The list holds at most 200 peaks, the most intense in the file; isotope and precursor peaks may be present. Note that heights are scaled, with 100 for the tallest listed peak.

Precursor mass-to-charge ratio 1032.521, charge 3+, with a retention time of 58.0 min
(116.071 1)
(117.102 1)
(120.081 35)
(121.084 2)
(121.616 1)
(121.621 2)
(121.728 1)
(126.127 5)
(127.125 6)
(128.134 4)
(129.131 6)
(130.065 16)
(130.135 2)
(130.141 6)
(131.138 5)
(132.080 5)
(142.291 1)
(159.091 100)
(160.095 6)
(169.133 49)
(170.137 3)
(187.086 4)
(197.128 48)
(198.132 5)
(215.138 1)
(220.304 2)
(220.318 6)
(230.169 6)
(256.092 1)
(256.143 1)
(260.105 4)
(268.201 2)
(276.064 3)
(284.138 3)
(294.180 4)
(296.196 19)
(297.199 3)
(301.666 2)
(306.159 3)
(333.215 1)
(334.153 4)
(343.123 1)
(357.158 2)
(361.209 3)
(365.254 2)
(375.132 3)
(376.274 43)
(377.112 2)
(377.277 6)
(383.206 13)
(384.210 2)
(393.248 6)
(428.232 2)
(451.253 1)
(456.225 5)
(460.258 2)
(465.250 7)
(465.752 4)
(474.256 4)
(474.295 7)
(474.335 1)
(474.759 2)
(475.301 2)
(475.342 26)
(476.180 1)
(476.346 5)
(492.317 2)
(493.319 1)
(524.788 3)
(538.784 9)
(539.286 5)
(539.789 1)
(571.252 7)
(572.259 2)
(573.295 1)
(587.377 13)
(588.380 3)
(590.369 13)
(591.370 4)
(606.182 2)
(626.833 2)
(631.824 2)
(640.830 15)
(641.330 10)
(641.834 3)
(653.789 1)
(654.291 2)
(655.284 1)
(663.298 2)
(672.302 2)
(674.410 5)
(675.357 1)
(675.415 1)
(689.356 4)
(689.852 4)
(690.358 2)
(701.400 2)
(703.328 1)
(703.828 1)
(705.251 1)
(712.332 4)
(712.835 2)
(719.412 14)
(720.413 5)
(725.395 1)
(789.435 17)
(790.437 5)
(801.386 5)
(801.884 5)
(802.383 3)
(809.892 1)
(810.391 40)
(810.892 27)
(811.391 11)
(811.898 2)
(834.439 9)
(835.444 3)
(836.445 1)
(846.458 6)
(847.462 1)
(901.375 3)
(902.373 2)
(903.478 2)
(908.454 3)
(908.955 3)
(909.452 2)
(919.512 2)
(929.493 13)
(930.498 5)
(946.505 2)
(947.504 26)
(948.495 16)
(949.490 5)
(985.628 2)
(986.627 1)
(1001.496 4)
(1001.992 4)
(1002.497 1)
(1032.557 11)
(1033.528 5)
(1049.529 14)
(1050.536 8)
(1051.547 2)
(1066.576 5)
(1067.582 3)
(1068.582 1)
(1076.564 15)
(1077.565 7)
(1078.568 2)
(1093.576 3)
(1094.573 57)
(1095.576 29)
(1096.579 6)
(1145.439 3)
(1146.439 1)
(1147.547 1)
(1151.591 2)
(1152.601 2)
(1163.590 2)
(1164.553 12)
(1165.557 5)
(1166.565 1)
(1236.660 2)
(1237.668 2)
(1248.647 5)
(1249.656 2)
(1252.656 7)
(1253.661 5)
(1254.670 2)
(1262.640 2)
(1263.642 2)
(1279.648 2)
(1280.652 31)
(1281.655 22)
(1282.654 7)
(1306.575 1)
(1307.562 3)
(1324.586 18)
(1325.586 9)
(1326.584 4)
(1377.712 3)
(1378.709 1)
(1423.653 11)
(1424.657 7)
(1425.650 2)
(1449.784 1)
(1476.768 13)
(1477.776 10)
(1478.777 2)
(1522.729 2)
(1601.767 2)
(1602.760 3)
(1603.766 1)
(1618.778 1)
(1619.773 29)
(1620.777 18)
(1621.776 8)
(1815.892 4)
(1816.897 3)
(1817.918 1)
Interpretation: (+229.16)-MLLSDGTFWPVPVVC(+57.02)DTNDEDVK(+229.16), probability 0.99
Formula: C132[13C]8H217N29[15N]2O43S2
Theoretical neutral mass: 3094.5397 Da
Bond coverage: 21 of 22
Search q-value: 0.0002
Taxon: Oceanidesulfovibrio marinus
Neutral mass: 3094.541 Da
Assignments:
- 376.27: y1
- 475.34: y2
- 590.37: y3
- 719.41: y4
- 834.44: y5
- 1049.53: y7
- 1164.55: y8
- 1324.59: y9
- 1423.65: y10
- 712.33: y10²⁺
- 1522.73: y11
- 1619.77: y12
- 810.39: y12²⁺
- 1815.89: y14
- 908.45: y14²⁺
- 1001.50: y15²⁺
- 361.21: b1
- 474.30: b2
- 587.38: b3
- 674.41: b4
- 789.44: b5
- 846.46: b6
- 947.50: b7
- 1094.57: b8
- 1280.65: b9
- 1377.71: b10
- 1476.77: b11
- 701.40: y4-H2O
- 1306.58: y9-H2O
- 1307.56: y9-NH3
- 653.79: y9-H2O²⁺
- 703.33: y10-H2O²⁺
- 1601.77: y12-H2O
- 1602.76: y12-NH3
- 801.39: y12-H2O²⁺
- 929.49: b7-H2O
- 1076.56: b8-H2O
- 1262.64: b9-H2O
- 333.22: a1
- 919.51: a7
- 1066.58: a8
- 1252.66: a9
- 169.13: int(PV-CO)
- 197.13: int(PV)
- 256.14: int(WP-CO)
- 260.11: int(VC(+57.02))
- 276.06: int(C(+57.02)D)
- 284.14: int(WP)
- 294.18: int(PVP)
- 296.20: int(VPV)
- 306.16: int(FW-CO)
- 334.15: int(FW)
- 375.13: int(VC(+57.02)D)
- 377.11: int(C(+57.02)DT)
- 383.21: int(WPV)
- 393.25: int(PVPV)
- 456.23: int(PVVC(+57.02))
- 476.18: int(VC(+57.02)DT)
- 492.32: int(PVPVV)
- 571.25: int(PVVC(+57.02)D)
- 672.30: int(PVVC(+57.02)DT)
- 120.08: imm(F)
- 159.09: imm(W)
- 230.17: tag ion
- 126.13: tag reporter
- 127.13: tag reporter
- 128.13: tag reporter
- 129.13: tag reporter
- 130.14: tag reporter
- 130.14: tag reporter
- 131.14: tag reporter
- 121.08: imm(F) M+1
- 160.10: imm(W) M+1
- 170.14: int(PV-CO) M+1
- 198.13: int(PV) M+1
- 297.20: int(VPV) M+1
- 377.28: y1 M+1
- 384.21: int(WPV) M+1
- 475.30: b2 M+1
- 476.35: y2 M+1
- 493.32: int(PVPVV) M+1
- 572.26: int(PVVC(+57.02)D) M+1
- 588.38: b3 M+1
- 591.37: y3 M+1
- 654.29: y9-H2O²⁺ M+1
- 675.42: b4 M+1
- 703.83: y10-H2O²⁺ M+1
- 712.84: y10²⁺ M+1
- 720.41: y4 M+1
- 790.44: b5 M+1
- 801.88: y12-H2O²⁺ M+1
- 802.38: y12-H2O²⁺ M+2
- 810.89: y12²⁺ M+1
- 811.39: y12²⁺ M+2
- 811.90: y12²⁺ M+3
- 835.44: y5 M+1
- 836.45: y5 M+2
- 847.46: b6 M+1
- 908.96: y14²⁺ M+1
- 909.45: y14²⁺ M+2
- 930.50: b7-H2O M+1
- 1001.99: y15²⁺ M+1
- 1002.50: y15²⁺ M+2
- 1050.54: y7 M+1
- 1051.55: y7 M+2
- 1067.58: a8 M+1
- 1068.58: a8 M+2
- 1077.57: b8-H2O M+1
- 1078.57: b8-H2O M+2
- 1095.58: b8 M+1
- 1096.58: b8 M+2
- 1165.56: y8 M+1
- 1166.57: y8 M+2
- 1253.66: a9 M+1
- 1254.67: a9 M+2
- 1263.64: b9-H2O M+1
- 1281.66: b9 M+1
- 1282.65: b9 M+2
- 1325.59: y9 M+1
- 1326.58: y9 M+2
- 1378.71: b10 M+1
- 1424.66: y10 M+1
- 1425.65: y10 M+2
- 1477.78: b11 M+1
- 1478.78: b11 M+2
- 1603.77: y12-NH3 M+1
- 1620.78: y12 M+1
- 1621.78: y12 M+2
- 1816.90: y14 M+1

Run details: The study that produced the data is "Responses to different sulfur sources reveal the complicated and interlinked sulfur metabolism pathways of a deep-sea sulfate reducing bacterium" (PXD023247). The sample derives from Oceanidesulfovibrio marinus. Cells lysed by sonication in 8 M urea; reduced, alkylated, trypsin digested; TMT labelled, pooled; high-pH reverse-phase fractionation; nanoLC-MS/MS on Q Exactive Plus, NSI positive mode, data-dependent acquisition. The digest was prepared with trypsin. Instrument used: Q Exactive Plus. Fragmentation used: HCD.